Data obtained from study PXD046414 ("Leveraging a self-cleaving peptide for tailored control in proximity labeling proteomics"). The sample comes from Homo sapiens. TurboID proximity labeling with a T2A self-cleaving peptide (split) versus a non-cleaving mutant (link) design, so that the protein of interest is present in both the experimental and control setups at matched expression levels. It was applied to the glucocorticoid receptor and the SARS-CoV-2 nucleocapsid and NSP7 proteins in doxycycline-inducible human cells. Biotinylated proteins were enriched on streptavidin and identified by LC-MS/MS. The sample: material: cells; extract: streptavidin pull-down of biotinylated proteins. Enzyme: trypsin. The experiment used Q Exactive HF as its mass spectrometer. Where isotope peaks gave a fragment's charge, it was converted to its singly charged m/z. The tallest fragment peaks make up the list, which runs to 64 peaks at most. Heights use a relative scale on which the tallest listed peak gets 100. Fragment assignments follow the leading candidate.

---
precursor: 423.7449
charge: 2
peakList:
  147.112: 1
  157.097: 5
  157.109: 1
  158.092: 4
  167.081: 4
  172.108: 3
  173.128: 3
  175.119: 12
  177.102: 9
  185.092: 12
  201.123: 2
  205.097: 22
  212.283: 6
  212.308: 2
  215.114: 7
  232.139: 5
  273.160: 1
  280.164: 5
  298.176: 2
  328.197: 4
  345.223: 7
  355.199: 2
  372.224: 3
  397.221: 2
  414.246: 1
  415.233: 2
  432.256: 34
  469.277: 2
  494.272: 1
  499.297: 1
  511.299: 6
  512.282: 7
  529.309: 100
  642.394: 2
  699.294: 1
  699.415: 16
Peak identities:
int. PS-28	157.097
y1-18	157.109
y1-17	158.092
int. PS-18	167.081
int. SI-28	173.128
y1	175.119
a2	177.102
int. PS	185.092
int. SI	201.123
b2	205.097
y2-17	215.114
y2	232.139
int. LPS-18	280.164
int. LPS	298.176
y3-17	328.197
y3	345.223
int. GLPS	355.199
b4-18	397.221
y4-18	414.246
b4	415.233
y4	432.256
y5-18	511.299
y5-17	512.282
y5	529.309
y6	642.394
y7	699.415
First choice: FGLPSIGR
ID confidence: 0.99
Formula: C39H63N11O10; Precursor mass error: -0.8 ppm; Explained intensity: 93%; Bonds covered: 7 of 7; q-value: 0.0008; Protein: Propionyl-CoA carboxylase alpha chain, mitochondrial (PCCA, P05165); Position in protein: 409-416; Protein's organism: Homo sapiens; Neutral mass: 845.475 Da; Order taken from the database: none